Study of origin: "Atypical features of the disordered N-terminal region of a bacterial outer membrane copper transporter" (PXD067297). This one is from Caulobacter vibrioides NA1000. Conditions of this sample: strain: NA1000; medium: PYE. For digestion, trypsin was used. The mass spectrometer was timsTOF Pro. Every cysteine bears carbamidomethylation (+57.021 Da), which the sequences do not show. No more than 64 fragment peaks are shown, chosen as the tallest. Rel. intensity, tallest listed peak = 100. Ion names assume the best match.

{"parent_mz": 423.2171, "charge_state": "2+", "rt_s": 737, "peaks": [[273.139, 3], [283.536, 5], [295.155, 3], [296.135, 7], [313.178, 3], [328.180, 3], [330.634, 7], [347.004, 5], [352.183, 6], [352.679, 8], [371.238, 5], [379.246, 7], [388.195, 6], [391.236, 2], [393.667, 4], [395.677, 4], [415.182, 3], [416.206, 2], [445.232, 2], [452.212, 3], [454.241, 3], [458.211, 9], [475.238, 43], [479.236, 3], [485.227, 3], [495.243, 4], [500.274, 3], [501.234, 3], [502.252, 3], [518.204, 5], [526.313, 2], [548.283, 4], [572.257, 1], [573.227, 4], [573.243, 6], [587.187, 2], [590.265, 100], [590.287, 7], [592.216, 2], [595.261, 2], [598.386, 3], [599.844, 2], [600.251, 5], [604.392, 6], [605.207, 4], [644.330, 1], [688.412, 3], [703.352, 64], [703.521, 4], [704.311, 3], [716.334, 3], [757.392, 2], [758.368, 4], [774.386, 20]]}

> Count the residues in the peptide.
7 residues in total.

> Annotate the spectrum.
y3 +YHR	475.238
y4 +D	590.265
y5 +L	703.352
y5++	352.183
y6 +A	774.386
y2-NH3	295.155
y3-NH3	458.211
y4-H2O	572.257
y4-NH3	573.243

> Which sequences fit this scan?
AALDYHR - 99%

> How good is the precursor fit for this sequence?
The error is +0.6 ppm, given a calculated m/z of 423.2169.

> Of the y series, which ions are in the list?
y3, y4, y5 and y6.